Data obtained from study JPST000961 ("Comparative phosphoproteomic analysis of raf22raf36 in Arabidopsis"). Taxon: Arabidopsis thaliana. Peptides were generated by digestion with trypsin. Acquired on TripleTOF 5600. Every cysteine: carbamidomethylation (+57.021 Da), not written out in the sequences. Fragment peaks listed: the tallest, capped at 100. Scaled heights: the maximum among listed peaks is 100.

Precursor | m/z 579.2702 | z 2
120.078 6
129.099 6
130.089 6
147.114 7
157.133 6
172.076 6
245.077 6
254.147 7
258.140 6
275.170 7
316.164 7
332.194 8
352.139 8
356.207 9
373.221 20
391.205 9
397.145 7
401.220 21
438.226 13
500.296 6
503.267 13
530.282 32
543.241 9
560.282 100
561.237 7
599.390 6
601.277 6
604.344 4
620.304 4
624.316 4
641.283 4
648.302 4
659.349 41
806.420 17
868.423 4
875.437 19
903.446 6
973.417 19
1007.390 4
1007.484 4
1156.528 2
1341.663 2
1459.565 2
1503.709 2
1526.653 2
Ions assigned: y1 +K at 147.114 | y3 +GA at 275.170 | y4 +G at 332.194 | y6 +GN at 503.267 | y7 +G at 560.282 | y8 +V at 659.349 | y9 +F at 806.420 | y10 +S(+79.97) at 973.417 | y10-H3PO4 at 875.437 | y10-H3PO4²⁺ at 438.226 | b4-H3PO4 at 401.220 | b5-H3PO4 at 500.296 | a2 at 157.133 | parent-H3PO4²⁺ at 530.282
Proposed peptide: ALS(+79.97)FVGGNGGAK - 99%
PTMs: phosphorylation on S3
Chemical formula: C47H77N14O18P
Calculated monoisotopic mass: 1156.5278 Da
Error: -1.7 ppm
Measured neutral mass: 1156.526 Da
Order not shown by the fragments: A1-L2, G7-N8, G10-A11